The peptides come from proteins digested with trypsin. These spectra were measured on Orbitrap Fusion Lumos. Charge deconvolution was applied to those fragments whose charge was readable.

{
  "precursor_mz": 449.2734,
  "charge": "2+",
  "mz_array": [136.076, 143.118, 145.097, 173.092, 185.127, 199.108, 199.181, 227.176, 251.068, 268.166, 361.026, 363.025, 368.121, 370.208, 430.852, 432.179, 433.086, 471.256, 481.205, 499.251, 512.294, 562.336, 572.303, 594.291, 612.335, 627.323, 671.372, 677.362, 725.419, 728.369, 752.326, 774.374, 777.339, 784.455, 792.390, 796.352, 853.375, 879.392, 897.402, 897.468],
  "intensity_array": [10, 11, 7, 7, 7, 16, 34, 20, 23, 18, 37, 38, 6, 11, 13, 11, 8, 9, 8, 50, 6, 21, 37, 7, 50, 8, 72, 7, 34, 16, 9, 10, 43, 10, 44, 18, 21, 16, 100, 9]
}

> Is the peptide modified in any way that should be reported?
Yes, this peptide carries a heavy SILAC label on R8.

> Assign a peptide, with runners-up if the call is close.
  LLVTSQAR[Label:13C(6)15N(4)] | 99%

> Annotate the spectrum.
{"y1": 185.127, "a2": 199.181, "b2": 227.176, "y4": 471.256, "y5": 572.303, "y6": 671.372, "y7": 784.455}

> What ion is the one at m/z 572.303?
m/z 572.303 is due to y5, that is, the last 5 residues (TSQAR), charge 1+.

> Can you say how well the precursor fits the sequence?
The m/z should be 449.2732 in theory, so the error is +0.4 ppm.

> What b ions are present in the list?
b2.